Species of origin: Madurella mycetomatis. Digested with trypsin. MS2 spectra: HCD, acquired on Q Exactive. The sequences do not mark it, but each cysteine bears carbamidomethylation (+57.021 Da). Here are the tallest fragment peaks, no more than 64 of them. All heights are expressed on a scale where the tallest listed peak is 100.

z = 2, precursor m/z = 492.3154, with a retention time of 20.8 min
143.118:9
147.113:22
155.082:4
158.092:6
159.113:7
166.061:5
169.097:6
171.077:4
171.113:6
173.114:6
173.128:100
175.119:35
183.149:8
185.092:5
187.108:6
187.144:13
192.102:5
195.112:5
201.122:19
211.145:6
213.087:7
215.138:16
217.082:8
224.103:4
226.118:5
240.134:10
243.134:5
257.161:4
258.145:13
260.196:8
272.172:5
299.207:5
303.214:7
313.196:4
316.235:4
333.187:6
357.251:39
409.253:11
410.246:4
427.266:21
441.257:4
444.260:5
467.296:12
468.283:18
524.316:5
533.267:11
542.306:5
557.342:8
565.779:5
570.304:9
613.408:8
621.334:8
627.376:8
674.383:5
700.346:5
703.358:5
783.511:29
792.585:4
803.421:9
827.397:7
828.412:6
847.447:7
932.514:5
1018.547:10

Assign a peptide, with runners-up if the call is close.
TVGLKQPLK
Probability: 0.99

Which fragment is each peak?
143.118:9 [internal GL-CO]
147.113:22 [y(1)]
155.082:4 [?]
158.092:6 [?]
159.113:7 [?]
166.061:5 [?]
169.097:6 [?]
171.077:4 [?]
171.113:6 [internal GL]
173.114:6 [?]
173.128:100 [a(2)]
175.119:35 [?]
183.149:8 [internal PL-CO]
185.092:5 [?]
187.108:6 [?]
187.144:13 [?]
192.102:5 [?]
195.112:5 [?]
201.122:19 [b(2)]
211.145:6 [internal PL]
213.087:7 [?]
215.138:16 [?]
217.082:8 [?]
224.103:4 [?]
226.118:5 [internal QP]
240.134:10 [b(3)-H2O]
243.134:5 [?]
257.161:4 [internal KQ]
258.145:13 [b(3)]
260.196:8 [y(2)]
272.172:5 [?]
299.207:5 [internal GLK]
303.214:7 [?]
313.196:4 [?]
316.235:4 [?]
333.187:6 [?]
357.251:39 [y(3)]
409.253:11 [?]
410.246:4 [?]
427.266:21 [internal GLKQ]
441.257:4 [?]
444.260:5 [?]
467.296:12 [y(4)-H2O]
468.283:18 [y(4)-NH3]
524.316:5 [?]
533.267:11 [?]
542.306:5 [?]
557.342:8 [?]
565.779:5 [?]
570.304:9 [?]
613.408:8 [y(5)]
621.334:8 [?]
627.376:8 [b(6)]
674.383:5 [?]
700.346:5 [?]
703.358:5 [?]
783.511:29 [y(7)]
792.585:4 [?]
803.421:9 [?]
827.397:7 [?]
828.412:6 [?]
847.447:7 [?]
932.514:5 [?]
1018.547:10 [?]

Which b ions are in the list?
b2, b3 and b6.

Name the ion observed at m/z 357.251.
You are looking at y(3) at m/z 357.251, which corresponds to the last 3 residues (PLK), charge 1+.

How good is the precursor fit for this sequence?
With a calculated m/z of 492.3160, the error comes to -1.3 ppm.

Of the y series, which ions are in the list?
y1, y2, y3, y5 and y7.